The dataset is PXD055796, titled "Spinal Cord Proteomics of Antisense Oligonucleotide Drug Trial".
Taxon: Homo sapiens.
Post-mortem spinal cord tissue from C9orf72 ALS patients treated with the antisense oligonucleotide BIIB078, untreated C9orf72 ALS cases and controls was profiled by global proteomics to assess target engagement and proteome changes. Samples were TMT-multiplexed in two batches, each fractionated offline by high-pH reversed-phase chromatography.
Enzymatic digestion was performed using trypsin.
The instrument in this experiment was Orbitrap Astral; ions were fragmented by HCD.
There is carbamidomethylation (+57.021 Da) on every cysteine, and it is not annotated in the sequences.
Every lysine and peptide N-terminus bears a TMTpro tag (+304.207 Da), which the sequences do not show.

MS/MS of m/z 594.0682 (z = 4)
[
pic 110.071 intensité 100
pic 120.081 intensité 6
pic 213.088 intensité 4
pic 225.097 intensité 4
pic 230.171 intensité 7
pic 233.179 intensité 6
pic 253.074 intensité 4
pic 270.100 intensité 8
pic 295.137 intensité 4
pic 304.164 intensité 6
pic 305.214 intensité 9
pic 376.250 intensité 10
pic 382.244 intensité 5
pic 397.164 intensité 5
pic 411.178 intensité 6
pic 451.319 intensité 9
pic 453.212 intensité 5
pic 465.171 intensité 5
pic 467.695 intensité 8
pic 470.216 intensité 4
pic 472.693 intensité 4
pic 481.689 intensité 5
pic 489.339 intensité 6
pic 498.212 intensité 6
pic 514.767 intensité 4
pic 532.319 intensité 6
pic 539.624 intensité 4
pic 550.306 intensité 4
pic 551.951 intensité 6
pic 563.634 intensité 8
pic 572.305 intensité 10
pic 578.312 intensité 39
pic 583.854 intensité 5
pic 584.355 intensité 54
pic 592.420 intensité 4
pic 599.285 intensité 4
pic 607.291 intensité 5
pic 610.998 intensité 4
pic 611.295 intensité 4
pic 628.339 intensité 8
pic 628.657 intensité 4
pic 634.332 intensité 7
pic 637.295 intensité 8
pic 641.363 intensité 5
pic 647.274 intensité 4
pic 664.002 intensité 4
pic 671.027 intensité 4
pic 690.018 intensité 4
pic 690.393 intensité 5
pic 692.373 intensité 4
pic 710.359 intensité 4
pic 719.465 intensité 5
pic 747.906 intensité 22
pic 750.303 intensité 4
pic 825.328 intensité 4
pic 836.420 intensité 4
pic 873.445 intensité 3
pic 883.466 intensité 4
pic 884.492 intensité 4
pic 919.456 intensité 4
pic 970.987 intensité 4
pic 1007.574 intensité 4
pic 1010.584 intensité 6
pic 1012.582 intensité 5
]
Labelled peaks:
y(3)	382.244
b(1)	376.250
b(5)(2+)	584.355
b(7)(2+)	690.393
b(8)(2+)	747.906
b(10)(3+)	578.312
b(13)(3+)	710.359
int. DP	213.088
int. VCH	397.164
int. CHL	411.178
int. PDDH	465.171
int. HTVC	498.212
imm(H)	110.071
tag ion	305.214
Shortlist: {"AIMKDPDDHTVCHLL": "99%"}
PTMs: only the fixed ones | Elemental formula: C91[13C]14H171N23[15N]4O30S2 | Calculated mass: 2372.2478 Da | Explained intensity: 52% | Bond coverage: 7 of 14 | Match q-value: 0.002 | Protein: NADH-cytochrome b5 reductase 3 (CYB5R3, P00387) | Location: 193-207 | Organism: Homo sapiens | Precursor neutral mass: 2372.244 Da | Cleavage: one end was not made by the enzyme